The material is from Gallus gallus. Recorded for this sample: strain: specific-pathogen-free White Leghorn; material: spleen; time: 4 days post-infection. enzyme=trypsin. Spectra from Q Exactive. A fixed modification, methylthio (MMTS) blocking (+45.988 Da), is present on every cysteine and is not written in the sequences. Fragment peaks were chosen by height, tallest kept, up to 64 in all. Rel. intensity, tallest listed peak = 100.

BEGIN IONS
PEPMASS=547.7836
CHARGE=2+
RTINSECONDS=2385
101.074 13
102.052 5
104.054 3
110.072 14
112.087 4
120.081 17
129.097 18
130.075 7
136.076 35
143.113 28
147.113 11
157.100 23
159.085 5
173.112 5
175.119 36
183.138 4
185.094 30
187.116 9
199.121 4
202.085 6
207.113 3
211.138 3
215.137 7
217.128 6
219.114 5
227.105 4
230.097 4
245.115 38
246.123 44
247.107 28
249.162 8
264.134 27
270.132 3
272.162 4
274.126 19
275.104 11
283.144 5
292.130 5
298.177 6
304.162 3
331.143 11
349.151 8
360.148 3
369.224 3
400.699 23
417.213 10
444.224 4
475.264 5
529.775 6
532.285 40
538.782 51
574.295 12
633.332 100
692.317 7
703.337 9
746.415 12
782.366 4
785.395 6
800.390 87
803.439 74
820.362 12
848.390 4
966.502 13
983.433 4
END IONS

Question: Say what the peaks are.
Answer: y_1+ +R = 175.119, y_4+ +SNV = 475.264, y_5+ +G = 532.285, y_6+ +T = 633.332, y_7+ +I = 746.415, y_8+ +G = 803.439, y_9+ +Y = 966.502, b_2+ +QY = 292.130, b_3+ +G = 349.151, b_2-NH3+ = 275.104, b_3-H2O+ = 331.143, b_4-H2O+ = 444.224, a_2+ = 264.134, precursor-H2O++ = 538.782, internal IT = 215.137, internal GIT = 272.162, imm(R-NH3) = 112.087, imm(Y) = 136.076

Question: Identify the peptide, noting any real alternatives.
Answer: QYGITGSNVR
Certainty: 99%

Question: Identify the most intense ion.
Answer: Ion: y_6+. m/z: 633.332. Corresponds to the last 6 residues (TGSNVR), charge 1+.

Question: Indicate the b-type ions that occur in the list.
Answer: b2 and b3.